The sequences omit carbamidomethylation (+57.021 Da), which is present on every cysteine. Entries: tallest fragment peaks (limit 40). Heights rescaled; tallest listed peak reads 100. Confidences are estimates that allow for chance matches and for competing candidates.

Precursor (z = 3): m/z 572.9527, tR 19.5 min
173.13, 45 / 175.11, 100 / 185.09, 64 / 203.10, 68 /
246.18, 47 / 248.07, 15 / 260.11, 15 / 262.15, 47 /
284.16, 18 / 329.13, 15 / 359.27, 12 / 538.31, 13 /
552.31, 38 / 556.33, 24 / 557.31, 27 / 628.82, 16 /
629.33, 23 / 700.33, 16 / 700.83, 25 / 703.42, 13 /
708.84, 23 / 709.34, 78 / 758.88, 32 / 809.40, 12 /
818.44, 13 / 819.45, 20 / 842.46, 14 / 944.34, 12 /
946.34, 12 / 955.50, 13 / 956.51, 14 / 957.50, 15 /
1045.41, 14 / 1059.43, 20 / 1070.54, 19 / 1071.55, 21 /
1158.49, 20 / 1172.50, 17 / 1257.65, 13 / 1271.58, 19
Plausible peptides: {"TTVCSVNHDACLLVK": "90%"}
Chemical formula: C71H121N21O24S2
Theoretical neutral mass: 1715.8335 Da
Cleavages seen: 6 of 14
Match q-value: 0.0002
Source protein: MAC-inhibitory protein (CD59, M3YJC7)
Position in protein: 37-51
Measured neutral mass: 1715.836 Da
Stretches of unproven order: V3-N7, A10-L12, V14-K15
Peak labels:
173.13, 45 none / 175.11, 100 a2+ / 185.09, 64 b2-H2O+ / 203.10, 68 b2+ /
246.18, 47 y2+ / 248.07, 15 none / 260.11, 15 none / 262.15, 47 none /
284.16, 18 b3-H2O+ / 329.13, 15 none / 359.27, 12 y3+ / 538.31, 13 none /
552.31, 38 none / 556.33, 24 none / 557.31, 27 none / 628.82, 16 none /
629.33, 23 none / 700.33, 16 none / 700.83, 25 none / 703.42, 13 y6+ /
708.84, 23 none / 709.34, 78 none / 758.88, 32 none / 809.40, 12 none /
818.44, 13 y7+ / 819.45, 20 none / 842.46, 14 none / 944.34, 12 none /
946.34, 12 none / 955.50, 13 y8+ / 956.51, 14 y8+ 13C / 957.50, 15 y8+ 13C2 /
1045.41, 14 none / 1059.43, 20 none / 1070.54, 19 none / 1071.55, 21 none /
1158.49, 20 none / 1172.50, 17 none / 1257.65, 13 none / 1271.58, 19 none

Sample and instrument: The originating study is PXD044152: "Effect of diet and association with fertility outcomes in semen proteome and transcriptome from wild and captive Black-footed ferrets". The material is from Mustela nigripes. Sample details: material: semen (pooled by diet group); method: C18 nanoLC 60 min, Orbitrap Exploris 480, data-dependent acquisition. Protein digestion was performed with trypsin.